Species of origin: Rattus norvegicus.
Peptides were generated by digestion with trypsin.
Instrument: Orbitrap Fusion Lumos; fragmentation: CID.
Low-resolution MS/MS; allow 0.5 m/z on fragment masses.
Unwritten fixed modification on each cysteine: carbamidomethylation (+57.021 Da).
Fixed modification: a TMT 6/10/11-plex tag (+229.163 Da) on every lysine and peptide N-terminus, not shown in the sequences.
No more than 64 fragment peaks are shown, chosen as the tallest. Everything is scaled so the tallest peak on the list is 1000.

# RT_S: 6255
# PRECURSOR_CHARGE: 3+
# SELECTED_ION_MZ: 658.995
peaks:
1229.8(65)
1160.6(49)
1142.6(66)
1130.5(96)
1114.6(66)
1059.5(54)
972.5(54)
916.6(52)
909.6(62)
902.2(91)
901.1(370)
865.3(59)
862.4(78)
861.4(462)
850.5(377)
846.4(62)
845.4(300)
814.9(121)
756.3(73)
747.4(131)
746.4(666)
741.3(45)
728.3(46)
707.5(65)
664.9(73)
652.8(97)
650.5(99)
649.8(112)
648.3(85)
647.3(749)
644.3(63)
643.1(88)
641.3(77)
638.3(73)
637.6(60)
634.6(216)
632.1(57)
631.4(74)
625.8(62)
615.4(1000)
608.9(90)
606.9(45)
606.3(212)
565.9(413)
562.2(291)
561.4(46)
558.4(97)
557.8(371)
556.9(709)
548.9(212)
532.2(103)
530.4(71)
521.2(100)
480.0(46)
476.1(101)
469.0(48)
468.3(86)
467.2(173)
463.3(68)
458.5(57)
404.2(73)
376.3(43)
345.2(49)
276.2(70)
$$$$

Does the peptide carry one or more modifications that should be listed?
Yes, this peptide has oxidation on M1.

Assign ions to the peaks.
y2 at 276.2, y3 at 404.2, y4 at 532.2, y5 at 647.3, y7 at 845.4, y8 at 916.6, y10 at 1114.6, y13++ at 707.5, b3 at 562.2, b6 at 861.4, b8 at 1059.5, b8++ at 530.4, b9 at 1130.5, b9++ at 565.9, b11++ at 664.9, b14++ at 850.5, b15++ at 901.1, y10-H2O++ at 548.9, y12-H2O++ at 649.8, b4-H2O at 641.3, b8-H2O++ at 521.2, b9-H2O++ at 556.9, a4 at 631.4, b10-H2O++ or y11-H2O++ at 606.3, y11++ or b10++ at 615.4, y6 or b5 at 746.4, y5 13C at 648.3, y7 13C at 846.4, b6 13C at 862.4

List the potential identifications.
M(ox)GQPSDPTAVVDQQTR (very high, 99%)

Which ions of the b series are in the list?
b3, b6, b8, b9, b11, b14 and b15.

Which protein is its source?
Choline dehydrogenase, mitochondrial (Chdh, Q6UPE0), residues 523 to 538 (shared; other genes: 1).

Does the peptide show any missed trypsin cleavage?
No.

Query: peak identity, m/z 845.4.
You are looking at y7 at m/z 845.4, which corresponds to the last 7 residues (VVDQQTR), charge 1+.